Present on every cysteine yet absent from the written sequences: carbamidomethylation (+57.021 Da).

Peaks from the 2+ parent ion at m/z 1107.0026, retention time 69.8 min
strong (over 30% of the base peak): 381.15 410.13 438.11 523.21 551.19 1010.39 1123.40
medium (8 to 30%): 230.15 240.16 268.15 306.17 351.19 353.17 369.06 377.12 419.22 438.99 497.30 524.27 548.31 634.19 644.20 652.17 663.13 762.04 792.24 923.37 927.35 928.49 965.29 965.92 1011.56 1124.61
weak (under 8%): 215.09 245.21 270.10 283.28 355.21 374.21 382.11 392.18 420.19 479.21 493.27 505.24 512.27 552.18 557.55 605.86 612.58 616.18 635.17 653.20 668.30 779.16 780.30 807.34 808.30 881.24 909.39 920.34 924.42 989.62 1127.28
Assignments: 306.17 is y2+ +MR; 419.22 is y3+ +L; 548.31 is y4+ +E; 663.13 is y5+ +D; 792.24 is y6+ +E; 923.37 is y7+ +M; 1010.39 is y8+ +S; 1123.40 is y9+ +L; 644.20 is y10++ +Y; 965.92 is y16++; 381.15 is b4+; 438.11 is b5+ +G; 551.19 is b6+ +I; 652.17 is b7+ +T; 780.30 is b8+ +Q; 927.35 is b9+ +F; 634.19 is b7-H2O+; 909.39 is b9-H2O+; 353.17 is a4+; 410.13 is a5+; 523.21 is a6+; 382.11 is b4+ 13C; 438.99 is b5+ 13C; 552.18 is b6+ 13C; 653.20 is b7+ 13C; 924.42 is y7+ 13C; 928.49 is b9+ 13C; 1011.56 is y8+ 13C
Peptide: [Gln->pyro-Glu]-QGDPGITQFYLSMEDELMR (99%)
Mods: cyclisation to pyroglutamate on the N-terminus | Theoretical neutral mass: 2211.9817 Da | Error: +4.1 ppm | Share of listed intensity explained: 72% | Backbone bonds with an ion: 15 of 18 | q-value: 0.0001 | Precursor neutral mass: 2211.991 Da | Order not fixed by the main ion series: Q1-D3, M18-R19

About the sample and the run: Source organism: Bacillus subtilis subsp. subtilis NCIB 3610 = ATCC 6051 = DSM 10. Conditions of this sample: strain: NCIB 3610; material: pellicle biofilm cells; time: 28 h. The digestion used trypsin. Dissociation method: HCD. Fragment masses are of low resolution, good to about 0.5 m/z.